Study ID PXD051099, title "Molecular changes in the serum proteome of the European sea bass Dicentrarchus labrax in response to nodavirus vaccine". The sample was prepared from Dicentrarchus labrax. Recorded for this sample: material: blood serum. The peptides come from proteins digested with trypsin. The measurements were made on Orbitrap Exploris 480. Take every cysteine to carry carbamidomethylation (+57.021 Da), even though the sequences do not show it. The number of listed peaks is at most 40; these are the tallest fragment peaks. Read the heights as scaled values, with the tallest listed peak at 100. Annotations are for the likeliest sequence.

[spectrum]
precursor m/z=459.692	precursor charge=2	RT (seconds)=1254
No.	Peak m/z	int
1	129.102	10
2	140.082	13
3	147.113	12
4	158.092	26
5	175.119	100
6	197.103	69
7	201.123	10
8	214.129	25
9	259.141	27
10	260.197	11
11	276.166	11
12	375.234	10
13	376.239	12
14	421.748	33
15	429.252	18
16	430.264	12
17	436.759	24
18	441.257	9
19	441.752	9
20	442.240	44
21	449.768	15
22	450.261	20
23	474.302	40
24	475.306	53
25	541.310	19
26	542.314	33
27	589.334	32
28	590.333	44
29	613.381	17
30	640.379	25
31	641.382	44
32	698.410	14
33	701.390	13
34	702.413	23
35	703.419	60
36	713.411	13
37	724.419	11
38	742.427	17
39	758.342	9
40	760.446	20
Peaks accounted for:
175.119 y(1)
758.342 y(6)
158.092 y(1)-NH3
Potential peptides:
  CGAEYYR [probable, 85%]
Modifications: only the fixed ones
Chemical formula: C39H55N11O13S
Calculated monoisotopic mass: 917.3702 Da
Matched intensity: 13%
Cleavages seen: 2 of 6
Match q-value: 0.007
Protein match: Proteoglycan 4b (prg4b, A0A8C4IS11)
Location: 29-35
Taxon: Dicentrarchus labrax
Further peaks fit a co-eluting peptide: GRIDVVTR (2+), giving b(2) 214.129, y(2) 276.166, y(3) 375.234, b(4) 442.240, y(4) 474.302, b(5) 541.310, y(5) 589.334, b(6) 640.379, y(6) 702.413